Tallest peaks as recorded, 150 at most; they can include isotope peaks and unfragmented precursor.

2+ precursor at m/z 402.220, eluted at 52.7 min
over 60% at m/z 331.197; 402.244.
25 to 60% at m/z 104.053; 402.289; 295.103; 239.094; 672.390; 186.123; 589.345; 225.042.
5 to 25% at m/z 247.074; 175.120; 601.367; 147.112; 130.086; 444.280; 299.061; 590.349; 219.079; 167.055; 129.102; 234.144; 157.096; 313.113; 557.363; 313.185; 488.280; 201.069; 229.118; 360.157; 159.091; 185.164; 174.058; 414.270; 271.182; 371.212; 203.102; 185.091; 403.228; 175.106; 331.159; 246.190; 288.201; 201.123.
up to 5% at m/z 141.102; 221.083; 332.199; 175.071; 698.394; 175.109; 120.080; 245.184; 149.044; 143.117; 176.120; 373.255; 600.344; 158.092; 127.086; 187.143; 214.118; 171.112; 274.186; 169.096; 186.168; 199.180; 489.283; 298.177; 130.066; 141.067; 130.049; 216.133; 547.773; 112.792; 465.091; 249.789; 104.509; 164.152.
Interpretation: MDLLPSK
Estimated confidence: 99%
Modifications: none
Calculated mass: 802.4259 Da
Explained intensity: 39%
Cleavages seen: 6 of 6
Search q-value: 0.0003
Measured neutral mass: 802.425 Da
Peak annotations:
331.20: y3
104.05: imm M
672.39: y6
247.07: b2
147.11: y1
130.09: y1-NH3
444.28: y4
219.08: a2
129.10: y1-H2O
234.14: y2
157.10: PS-CO internal
557.36: y5
313.19: y3-H2O
229.12: DL internal
360.16: b3
185.09: PS internal
201.12: DL-CO internal
332.20: y3 isotope
298.18: LPS internal
216.13: y2-H2O

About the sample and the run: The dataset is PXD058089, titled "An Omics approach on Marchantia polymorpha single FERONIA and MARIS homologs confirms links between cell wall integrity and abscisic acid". Organism: Marchantia polymorpha. Conditions of this sample: run type: fraction series; material: thallus with rhizoids; pooled conditions: Tak-1, Tak-2, Mpfer-1, Mpmri-1; extract: strong cation exchange fractionation; fraction: SCX fraction 5. The sample was digested using trypsin. Note that the data were acquired on Q Exactive Plus with HCD fragmentation.